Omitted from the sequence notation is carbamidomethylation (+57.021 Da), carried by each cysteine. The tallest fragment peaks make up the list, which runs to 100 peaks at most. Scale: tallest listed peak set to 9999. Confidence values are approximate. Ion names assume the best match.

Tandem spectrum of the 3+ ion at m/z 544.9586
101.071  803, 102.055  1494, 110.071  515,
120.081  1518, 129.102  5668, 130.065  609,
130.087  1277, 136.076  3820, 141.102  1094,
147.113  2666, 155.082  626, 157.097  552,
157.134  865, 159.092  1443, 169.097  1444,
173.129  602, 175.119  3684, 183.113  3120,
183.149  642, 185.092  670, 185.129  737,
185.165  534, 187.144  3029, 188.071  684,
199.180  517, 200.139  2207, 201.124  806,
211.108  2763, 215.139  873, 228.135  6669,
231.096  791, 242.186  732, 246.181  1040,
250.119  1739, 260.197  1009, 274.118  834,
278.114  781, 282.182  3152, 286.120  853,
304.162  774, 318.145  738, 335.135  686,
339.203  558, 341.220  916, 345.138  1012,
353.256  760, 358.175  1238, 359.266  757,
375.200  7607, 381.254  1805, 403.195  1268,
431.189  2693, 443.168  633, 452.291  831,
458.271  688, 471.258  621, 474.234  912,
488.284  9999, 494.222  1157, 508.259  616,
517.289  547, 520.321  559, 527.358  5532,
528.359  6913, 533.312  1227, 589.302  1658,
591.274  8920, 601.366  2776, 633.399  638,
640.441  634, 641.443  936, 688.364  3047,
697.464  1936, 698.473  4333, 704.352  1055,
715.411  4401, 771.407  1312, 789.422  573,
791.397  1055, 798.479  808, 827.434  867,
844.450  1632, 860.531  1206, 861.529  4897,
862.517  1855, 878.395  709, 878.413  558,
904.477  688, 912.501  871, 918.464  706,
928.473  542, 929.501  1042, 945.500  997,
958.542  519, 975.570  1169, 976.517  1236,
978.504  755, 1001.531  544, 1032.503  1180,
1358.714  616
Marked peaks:
488.284	y4
375.200	y3
715.411	y6
175.119	y1
688.364	b6
187.144	a2
601.366	y5
589.302	b5
844.450	y7
102.055	E immonium
771.407	b7-H2O
358.175	y3-NH3
1032.503	b9
345.138	internal TEN
945.500	y8
341.220	internal NLI
215.139	b2
827.434	y7-NH3
304.162	y2
918.464	b8
471.258	y4-NH3
789.422	b7
928.473	y8-NH3
Plausible peptides:
#1 TLKDMVTENLIAER, confident
PTMs: none
Monoisotopic mass: 1631.8553 Da
Mass error: -0.8 ppm
Matched intensity: 30%
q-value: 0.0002
Measured neutral mass: 1631.854 Da

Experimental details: The proteins were cleaved with trypsin. Multiply charged fragments may be listed at their singly charged m/z, since the data were charge-deconvoluted.